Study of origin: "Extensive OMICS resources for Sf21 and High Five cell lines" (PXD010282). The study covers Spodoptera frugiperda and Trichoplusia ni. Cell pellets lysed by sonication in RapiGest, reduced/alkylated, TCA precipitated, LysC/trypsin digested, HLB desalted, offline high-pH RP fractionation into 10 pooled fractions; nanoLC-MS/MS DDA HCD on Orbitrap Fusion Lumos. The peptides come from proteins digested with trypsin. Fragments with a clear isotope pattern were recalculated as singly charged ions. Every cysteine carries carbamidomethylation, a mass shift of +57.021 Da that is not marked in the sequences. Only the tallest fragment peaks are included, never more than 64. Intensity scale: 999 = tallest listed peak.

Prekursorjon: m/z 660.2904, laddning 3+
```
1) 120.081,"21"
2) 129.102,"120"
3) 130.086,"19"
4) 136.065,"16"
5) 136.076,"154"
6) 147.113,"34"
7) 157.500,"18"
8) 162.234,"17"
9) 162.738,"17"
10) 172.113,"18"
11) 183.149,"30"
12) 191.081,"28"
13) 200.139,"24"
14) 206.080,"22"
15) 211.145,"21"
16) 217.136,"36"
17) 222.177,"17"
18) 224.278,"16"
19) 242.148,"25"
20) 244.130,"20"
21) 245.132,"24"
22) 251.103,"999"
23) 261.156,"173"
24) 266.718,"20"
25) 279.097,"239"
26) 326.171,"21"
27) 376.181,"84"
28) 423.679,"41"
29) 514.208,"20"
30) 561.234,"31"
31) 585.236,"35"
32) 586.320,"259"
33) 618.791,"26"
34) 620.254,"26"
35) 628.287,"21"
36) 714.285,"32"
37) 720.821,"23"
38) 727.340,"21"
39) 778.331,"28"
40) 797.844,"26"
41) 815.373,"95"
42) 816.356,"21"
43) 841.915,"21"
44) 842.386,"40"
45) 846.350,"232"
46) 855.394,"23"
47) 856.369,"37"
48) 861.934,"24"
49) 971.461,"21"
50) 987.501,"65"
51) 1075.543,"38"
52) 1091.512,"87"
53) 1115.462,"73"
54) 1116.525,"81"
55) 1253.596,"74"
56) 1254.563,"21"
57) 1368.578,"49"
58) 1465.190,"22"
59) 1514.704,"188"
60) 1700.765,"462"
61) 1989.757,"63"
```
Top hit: DYADGGFHEYTHPLDNK, probability 99%
PTMs: none
Monoisotopic mass: 1977.8493 Da
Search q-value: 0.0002
From protein: Hemolin (LOC113502124, A0A7E5WF33)
Residues: 1166-1182
Explained peaks: {"imm. F": 120.081, "y1-H2O": 129.102, "y1-NH3": 130.086, "imm. Y": 136.076, "y1": 147.113, "int PL-CO": 183.149, "int PL": 211.145, "y2-NH3": 244.130, "a2": 251.103, "y2": 261.156, "b2": 279.097, "int PLD": 326.171, "y3": 376.181, "y5": 586.320, "y10-NH3(2+)": 618.791, "y14(2+)": 815.373, "y8": 987.501, "y9": 1116.525, "y10": 1253.596, "y13": 1514.704, "y15": 1700.765}